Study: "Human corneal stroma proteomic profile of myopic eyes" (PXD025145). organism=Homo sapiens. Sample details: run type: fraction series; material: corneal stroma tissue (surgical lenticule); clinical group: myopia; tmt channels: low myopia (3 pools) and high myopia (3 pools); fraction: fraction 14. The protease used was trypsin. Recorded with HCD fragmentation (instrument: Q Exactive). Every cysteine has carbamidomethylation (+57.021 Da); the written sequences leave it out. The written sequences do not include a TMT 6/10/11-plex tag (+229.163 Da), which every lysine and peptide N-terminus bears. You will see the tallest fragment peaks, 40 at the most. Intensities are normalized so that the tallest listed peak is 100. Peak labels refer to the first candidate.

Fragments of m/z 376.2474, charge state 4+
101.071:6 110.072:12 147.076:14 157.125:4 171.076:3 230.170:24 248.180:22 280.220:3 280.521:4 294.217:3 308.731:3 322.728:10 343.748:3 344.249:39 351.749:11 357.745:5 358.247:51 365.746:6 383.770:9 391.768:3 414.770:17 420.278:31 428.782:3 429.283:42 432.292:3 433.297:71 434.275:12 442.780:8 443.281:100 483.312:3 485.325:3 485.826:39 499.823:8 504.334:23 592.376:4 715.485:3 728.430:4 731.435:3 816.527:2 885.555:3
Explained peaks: 171.076 = int. P[+15.9949]G; 230.170 = cleaved tag; 294.217 = b1++; 322.728 = b2++; 358.247 = b3++; 414.770 = b4++; 433.297 = y2; 434.275 = b5-H2O++; 443.281 = b5++; 499.823 = b6++; 504.334 = y3; 715.485 = b3; 885.555 = b5
Sequence: KGAP[+15.9949]GLAGK
Match confidence: probable, 90%
Modified residues: oxidation on P4 | Calculated mass: 1500.9596 Da | Intensity explained: 53% | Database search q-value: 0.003 | Organism: Homo sapiens | Neutral mass: 1500.960 Da | Order not shown by the fragments: G8-K9